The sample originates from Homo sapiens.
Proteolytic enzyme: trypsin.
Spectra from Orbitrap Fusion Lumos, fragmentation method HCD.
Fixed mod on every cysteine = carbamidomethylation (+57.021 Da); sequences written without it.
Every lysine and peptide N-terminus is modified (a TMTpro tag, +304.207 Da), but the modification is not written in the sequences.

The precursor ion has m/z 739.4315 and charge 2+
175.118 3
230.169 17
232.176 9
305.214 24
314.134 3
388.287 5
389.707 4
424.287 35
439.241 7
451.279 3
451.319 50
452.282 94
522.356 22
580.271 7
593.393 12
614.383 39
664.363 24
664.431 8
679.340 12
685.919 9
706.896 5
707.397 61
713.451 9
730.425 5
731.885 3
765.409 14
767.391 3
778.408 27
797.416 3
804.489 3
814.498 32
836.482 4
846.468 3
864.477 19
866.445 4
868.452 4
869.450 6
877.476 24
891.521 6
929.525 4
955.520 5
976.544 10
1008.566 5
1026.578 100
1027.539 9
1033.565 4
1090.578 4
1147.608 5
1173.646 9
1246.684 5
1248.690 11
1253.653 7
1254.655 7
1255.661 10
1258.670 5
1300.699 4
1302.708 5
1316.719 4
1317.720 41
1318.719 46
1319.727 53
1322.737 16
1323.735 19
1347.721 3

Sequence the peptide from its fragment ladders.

A precursor at m/z 739.4315 with charge 2+ means a neutral mass of 1476.848 Da.

y series | from C-terminus | start H2O + H+ (19.018):
y1 451.319: +432.301 = K(+304.21)
y2 614.383: +163.064 = Y
y3 713.451: +99.068 = V
y4 814.498: +101.047 = T
y5 929.525: +115.027 = D
y6 1026.578: +97.053 = P
From the last y ion to the intact peptide (MH+): 451.28 = F with the terminal +304.21

For the b series, read from the N-terminus and start from a proton (1.007):
b1 452.282: +451.275 = F with the terminal +304.21
b3 664.363: +212.081 = a gap consistent with D + P
b4 765.409: +101.046 = T
b5 864.477: +99.068 = V
b6 1027.539: +163.062 = Y
MH+ less water exceeds the last b ion by 432.31, corresponding to K(+304.21)

Peptide match FPDTVYK; calc. mass 1476.847 Da.

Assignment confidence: near certain, 99%
Annotation: whole tag (305.214), internal-PDT (314.134), a1 (424.287), y1 (451.319), b1 (452.282), y2 (614.383), b3 (664.363), y3 (713.451), p-H2O++ (730.425), b4 (765.409), y4 (814.498), a5 (836.482), b5-H2O (846.468), b5 (864.477), y5 (929.525), y6-H2O (1008.566), y6 (1026.578), b6 (1027.539)